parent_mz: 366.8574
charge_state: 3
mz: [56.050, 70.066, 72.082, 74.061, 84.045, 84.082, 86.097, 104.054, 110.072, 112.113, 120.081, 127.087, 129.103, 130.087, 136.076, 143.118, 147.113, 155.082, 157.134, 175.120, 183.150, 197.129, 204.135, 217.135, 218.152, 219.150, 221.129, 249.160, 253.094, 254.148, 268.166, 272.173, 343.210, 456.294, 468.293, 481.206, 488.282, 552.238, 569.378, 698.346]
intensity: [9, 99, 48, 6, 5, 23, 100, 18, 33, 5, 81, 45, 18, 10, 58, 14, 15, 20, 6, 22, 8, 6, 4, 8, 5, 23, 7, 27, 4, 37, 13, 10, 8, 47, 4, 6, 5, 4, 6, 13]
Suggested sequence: GPFVDDHLAK (secure, 99%)
Formula: C50H75N13O15; Theoretical neutral mass: 1097.5506 Da; Backbone bonds with an ion: 5 of 9; From protein: Small ribosomal subunit protein uS19 (rpsS, A0ABY3Z4J7); Order taken from the database: G1-P2, F3-V4, H7-L8
Identified fragments: imm P (70.066), imm V (72.082), y1^2 (74.061), imm K-17 (84.082), imm L/I (86.097), imm H (110.072), imm F (120.081), a2 (127.087), y1-18 (129.103), y1-17 (130.087), y1 (147.113), b2 (155.082), y2 (218.152), internal DH (253.094), y4 (468.293), internal DDHL (481.206), y6 (698.346)

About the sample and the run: Source organism: Streptomyces rimosus subsp. rimosus. The sample: material: cells. The peptides result from digestion with trypsin. The mass spectrometer was Q Exactive HF. Fragment m/z values are singly charged equivalents where a charge could be assigned, and as recorded otherwise.